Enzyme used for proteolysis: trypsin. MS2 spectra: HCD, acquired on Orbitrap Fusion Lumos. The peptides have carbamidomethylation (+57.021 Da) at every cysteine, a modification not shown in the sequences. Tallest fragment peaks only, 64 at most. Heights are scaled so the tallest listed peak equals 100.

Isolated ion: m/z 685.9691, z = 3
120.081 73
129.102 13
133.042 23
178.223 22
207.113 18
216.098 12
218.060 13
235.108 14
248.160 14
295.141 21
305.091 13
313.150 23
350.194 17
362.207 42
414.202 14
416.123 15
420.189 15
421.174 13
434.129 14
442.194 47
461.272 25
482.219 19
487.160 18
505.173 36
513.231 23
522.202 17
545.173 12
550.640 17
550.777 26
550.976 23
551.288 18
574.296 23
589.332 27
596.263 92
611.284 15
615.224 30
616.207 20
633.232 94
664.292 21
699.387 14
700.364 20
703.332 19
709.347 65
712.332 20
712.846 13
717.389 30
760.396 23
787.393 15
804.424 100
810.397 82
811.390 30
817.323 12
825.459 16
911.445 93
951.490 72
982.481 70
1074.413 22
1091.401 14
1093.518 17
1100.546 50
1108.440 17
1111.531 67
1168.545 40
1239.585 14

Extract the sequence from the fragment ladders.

The neutral mass calculated from the precursor m/z 685.9691 and charge 3+ is 2054.885 Da.

y ladder as read from the C-terminus, with water plus a proton (19.018) as the base:
y? 482.219: +463.201 = an unassigned stretch
y? 596.263: +114.044 = N
y? 709.347: +113.084 = L/I
y? 810.397: +101.050 = T
y? 911.445: +101.048 = T
y? 982.481: +71.036 = A
y? 1111.531: +129.050 = E
y? 1239.585: +128.054 = Q
From the end of the y ladder to the whole peptide (MH+): 816.31 = an unassigned stretch

Start at 1.007 (a proton) and follow the b series from the N-terminus:
b2 218.060: +217.053 = perhaps C(+57.02) + G (order unknown)
b3 305.091: +87.031 = S
b4 434.129: +129.038 = E
b5 505.173: +71.044 = A
b6 633.232: +128.059 = Q
b8 817.323: +184.091 = perhaps P + S (order unknown)
b10 1074.413: +257.090 = perhaps C(+57.02) + P, or E + Q (order unknown)

What the steps support is [217.053]SEAQ[184.091]QEATTLN[463.201]; they leave the rest open. L = Leu or Ile.

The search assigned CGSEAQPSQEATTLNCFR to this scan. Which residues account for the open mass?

- C[+57.0215]G: calculated 217.052, observed 217.053
- PS: calculated 184.085, observed 184.091
- C[+57.0215]FR: calculated 463.200, observed 463.201
Peptide mass: 2054.879 Da (calculated).

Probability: 0.99
Assigned peaks:
482.219	y3 +CFR
596.263	y4 +N
709.347	y5 +L
810.397	y6 +T
911.445	y7 +T
982.481	y8 +A
1111.531	y9 +E
1239.585	y10 +Q
712.332	y12++ +PS
218.060	b2 +CG
305.091	b3 +S
434.129	b4 +E
505.173	b5 +A
633.232	b6 +Q
817.323	b8 +PS
1074.413	b10 +QE
1093.518	y9-H2O
611.284	y10-H2O++
703.332	y12-H2O++
416.123	b4-H2O
487.160	b5-H2O
615.224	b6-H2O
616.207	b6-NH3
133.042	a1
216.098	internal SQ
295.141	internal QPS-H2O
313.150	internal QPS
442.194	internal PSQE
513.231	internal PSQEA
120.081	F immonium
Probably mixed in: FSGQLNNEGCFSQQVNTK (3+), giving b2 235.108, y2 248.160, y3 362.207, b4 420.189, y4 461.272, y5 589.332, y6 717.389, y7 804.424, y8 951.490, y10 1168.545